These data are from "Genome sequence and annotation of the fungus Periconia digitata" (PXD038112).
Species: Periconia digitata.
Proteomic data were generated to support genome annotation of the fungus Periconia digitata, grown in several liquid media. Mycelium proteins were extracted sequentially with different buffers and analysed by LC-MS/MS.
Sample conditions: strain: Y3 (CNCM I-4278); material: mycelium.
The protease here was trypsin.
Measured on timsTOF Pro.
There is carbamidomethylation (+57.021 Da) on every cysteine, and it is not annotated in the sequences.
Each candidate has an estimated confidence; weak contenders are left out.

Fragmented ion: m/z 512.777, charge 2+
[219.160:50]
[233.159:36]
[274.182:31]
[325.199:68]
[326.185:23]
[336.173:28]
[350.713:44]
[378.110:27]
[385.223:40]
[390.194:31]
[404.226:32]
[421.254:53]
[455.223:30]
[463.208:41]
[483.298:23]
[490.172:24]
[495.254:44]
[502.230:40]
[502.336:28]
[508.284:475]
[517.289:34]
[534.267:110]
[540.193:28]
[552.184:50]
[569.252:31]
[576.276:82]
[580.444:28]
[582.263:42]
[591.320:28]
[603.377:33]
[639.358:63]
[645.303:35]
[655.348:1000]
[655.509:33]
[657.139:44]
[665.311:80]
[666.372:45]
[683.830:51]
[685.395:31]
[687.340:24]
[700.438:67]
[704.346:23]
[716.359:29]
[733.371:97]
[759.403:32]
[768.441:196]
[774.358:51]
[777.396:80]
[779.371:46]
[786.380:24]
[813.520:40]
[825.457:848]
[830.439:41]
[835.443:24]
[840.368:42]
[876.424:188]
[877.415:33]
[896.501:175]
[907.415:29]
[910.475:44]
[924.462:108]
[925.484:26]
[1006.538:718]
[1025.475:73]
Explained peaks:
* 274.18 = y2
* 404.23 = y3-NH3
* 421.25 = y3
* 495.25 = internal-LFSF
* 508.28 = y4
* 655.35 = y5
* 733.37 = b7-H2O
* 768.44 = y6
* 825.46 = y7
* 896.50 = y8
Interpretation: QAGLFSFVR
Assignment confidence: 99%
Not ruled out: none
Theoretical neutral mass: 1023.5502 Da | Matched intensity: 49% | Species: Periconia digitata | Neutral mass: 1023.539 Da | Stretches of unproven order: V8-R9